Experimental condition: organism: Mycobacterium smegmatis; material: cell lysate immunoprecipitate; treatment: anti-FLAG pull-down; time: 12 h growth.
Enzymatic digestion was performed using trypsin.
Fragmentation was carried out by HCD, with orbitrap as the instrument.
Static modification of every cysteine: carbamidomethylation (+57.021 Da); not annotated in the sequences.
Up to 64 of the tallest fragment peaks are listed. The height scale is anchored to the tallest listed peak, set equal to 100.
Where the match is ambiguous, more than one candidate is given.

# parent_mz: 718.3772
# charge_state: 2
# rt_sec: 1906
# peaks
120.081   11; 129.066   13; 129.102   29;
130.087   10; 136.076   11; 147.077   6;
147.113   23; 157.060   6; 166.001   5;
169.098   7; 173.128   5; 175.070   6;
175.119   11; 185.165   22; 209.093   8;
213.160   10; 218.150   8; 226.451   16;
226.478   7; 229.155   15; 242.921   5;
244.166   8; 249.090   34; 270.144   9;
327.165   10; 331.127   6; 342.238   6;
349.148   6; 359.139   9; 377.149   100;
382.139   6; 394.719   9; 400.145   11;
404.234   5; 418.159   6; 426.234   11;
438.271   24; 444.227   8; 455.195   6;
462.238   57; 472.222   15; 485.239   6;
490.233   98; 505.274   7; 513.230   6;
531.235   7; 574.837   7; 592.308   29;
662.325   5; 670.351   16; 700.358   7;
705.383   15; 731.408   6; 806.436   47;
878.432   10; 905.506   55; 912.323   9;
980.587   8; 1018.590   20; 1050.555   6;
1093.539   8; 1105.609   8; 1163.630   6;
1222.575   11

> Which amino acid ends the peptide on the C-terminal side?
Arginine (R).

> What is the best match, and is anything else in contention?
{"SDAGSIVTISSVSGR": "probable, 90%"}

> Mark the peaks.
175.070  a2
175.119  y1
331.127  b4
394.719  y8-H2O^2+
400.145  b5-H2O
418.159  b5
505.274  y5
513.230  b6-H2O
531.235  b6
592.308  y6
705.383  y7
806.436  y8
905.506  y9
1018.590  y10
1105.609  y11